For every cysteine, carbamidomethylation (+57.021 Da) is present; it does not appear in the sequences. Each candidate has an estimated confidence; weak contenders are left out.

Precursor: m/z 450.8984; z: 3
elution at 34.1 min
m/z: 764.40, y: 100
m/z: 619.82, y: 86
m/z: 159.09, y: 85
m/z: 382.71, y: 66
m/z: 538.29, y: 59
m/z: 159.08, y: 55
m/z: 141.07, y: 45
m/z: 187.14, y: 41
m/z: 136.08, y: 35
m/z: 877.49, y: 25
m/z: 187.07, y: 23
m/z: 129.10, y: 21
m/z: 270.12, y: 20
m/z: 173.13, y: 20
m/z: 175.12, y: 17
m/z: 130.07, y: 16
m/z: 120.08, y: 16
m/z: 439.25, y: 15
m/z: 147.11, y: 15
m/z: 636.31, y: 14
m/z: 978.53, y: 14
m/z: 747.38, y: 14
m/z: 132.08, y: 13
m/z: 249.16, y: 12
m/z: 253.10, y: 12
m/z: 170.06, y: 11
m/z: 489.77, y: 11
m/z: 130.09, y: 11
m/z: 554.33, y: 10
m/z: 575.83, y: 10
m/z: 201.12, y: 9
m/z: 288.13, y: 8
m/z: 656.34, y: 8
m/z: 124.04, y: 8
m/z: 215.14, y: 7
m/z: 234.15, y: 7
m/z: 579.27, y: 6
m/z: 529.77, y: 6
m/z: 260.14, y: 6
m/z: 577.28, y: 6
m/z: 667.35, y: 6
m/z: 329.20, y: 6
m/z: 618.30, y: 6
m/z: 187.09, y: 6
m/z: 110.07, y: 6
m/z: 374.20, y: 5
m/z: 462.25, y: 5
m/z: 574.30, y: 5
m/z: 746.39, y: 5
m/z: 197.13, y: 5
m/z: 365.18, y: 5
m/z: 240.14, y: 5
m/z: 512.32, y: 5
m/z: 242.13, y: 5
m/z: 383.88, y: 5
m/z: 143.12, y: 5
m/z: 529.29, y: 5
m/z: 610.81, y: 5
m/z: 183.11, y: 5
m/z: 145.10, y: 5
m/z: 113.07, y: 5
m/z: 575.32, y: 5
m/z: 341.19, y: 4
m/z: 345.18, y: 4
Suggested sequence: GEWTLPSRYNK
Probability: 99%
Next best: -
Mods: none
Calculated monoisotopic mass: 1349.6728 Da
Precursor mass error: +0.4 ppm
Intensity explained: 55%
Cleavages seen: 6 of 10
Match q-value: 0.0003
Protein's organism: Mus musculus
Measured neutral mass: 1349.673 Da
Peaks accounted for: 129.10: y1-H2O; 130.09: y1-NH3; 136.08: immonium Y; 147.11: y1; 159.08: a2; 159.09: immonium W; 187.07: b2; 187.14: internal TL-CO; 197.13: internal TL-H2O; 215.14: internal TL; 260.14: internal WT-CO; 270.12: internal WT-H2O; 288.13: internal WT; 374.20: y6-NH3²⁺; 382.71: y6²⁺; 439.25: y7²⁺; 489.77: y8²⁺; 574.30: y9-NH3²⁺; 667.35: y5; 746.39: y6-H2O; 747.38: y6-NH3; 764.40: y6; 877.49: y7; 978.53: y8

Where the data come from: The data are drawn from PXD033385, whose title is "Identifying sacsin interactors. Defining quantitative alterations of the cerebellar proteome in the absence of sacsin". The study's record names Homo sapiens and Mus musculus. The sample: strain: C57BL/6; material: cerebellum; genotype: wild type; extract: whole tissue lysate (8 M urea); method: Orbitrap Exploris 480. Digestion enzyme: trypsin. Frag. method: HCD.